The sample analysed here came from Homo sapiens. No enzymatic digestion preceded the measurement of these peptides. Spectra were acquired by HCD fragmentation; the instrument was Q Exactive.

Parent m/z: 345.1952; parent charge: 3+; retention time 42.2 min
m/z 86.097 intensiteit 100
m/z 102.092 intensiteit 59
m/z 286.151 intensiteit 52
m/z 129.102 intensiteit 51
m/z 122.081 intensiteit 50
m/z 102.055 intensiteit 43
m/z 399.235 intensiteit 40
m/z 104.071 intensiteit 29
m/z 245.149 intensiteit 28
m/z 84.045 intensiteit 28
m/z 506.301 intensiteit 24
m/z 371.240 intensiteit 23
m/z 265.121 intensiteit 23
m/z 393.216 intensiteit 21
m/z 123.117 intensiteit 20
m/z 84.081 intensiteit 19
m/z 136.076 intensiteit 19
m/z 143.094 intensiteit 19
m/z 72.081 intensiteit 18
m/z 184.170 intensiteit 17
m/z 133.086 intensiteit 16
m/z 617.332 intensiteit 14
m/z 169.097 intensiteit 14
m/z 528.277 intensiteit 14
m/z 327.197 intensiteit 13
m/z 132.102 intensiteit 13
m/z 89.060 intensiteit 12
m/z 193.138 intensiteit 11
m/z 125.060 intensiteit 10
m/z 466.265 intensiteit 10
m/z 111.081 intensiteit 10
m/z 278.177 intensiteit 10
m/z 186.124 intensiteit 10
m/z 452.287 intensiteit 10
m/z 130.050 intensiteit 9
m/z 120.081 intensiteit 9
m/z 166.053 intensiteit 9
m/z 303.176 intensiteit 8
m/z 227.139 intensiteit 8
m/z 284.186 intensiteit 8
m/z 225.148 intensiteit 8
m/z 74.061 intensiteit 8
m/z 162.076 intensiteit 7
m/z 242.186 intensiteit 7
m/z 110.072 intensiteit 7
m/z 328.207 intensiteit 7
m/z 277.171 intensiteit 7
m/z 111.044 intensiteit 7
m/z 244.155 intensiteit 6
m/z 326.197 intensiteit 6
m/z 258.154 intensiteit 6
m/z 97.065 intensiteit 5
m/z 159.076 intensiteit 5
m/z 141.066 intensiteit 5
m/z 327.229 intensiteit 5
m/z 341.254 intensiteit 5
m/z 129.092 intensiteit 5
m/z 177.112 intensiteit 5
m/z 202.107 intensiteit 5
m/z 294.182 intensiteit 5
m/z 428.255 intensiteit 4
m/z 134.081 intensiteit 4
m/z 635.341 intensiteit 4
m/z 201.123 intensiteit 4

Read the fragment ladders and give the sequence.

For precursor m/z 345.1952 and charge 3+: neutral mass 1032.564 Da.

y series | from C-terminus | start H2O + H+ (19.018):
y1 166.053: +147.035 = M(+15.99)
y2 265.121: +99.068 = V
y3 393.216: +128.095 = K
y4 506.301: +113.085 = L/I
y5 635.341: +129.040 = E
From the final y ion to the full peptide (MH+): 398.23 = an unassigned stretch

b ions, from the N-terminus, starting at a proton (1.007):
b2 286.151: +285.144 = a gap that could be E + R, or V + W
b3 399.235: +113.084 = L/I
b4 528.277: +129.042 = E

So far the sequence reads [285.144]LELKVM[+15.9949], with masses in place of the unread parts. I and L are not distinguished.

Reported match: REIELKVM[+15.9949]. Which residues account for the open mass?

285.144 = RE (calculated 285.144)
Total: 1032.564 Da calculated, 1032.564 Da from the precursor.

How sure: 99%
Peaks accounted for: immonium V at 72.08 | immonium E-H2O at 84.05 | immonium K-NH3 at 84.08 | immonium L/I at 86.10 | immonium E at 102.06 | y1 at 166.05 | y2-CH4SO at 201.12 | a2 at 258.15 | y2 at 265.12 | b2 at 286.15 | internal LKV at 341.25 | a3 at 371.24 | y3 at 393.22 | b3 at 399.24 | y4 at 506.30 | b4 at 528.28 | y5-H2O at 617.33 | y5 at 635.34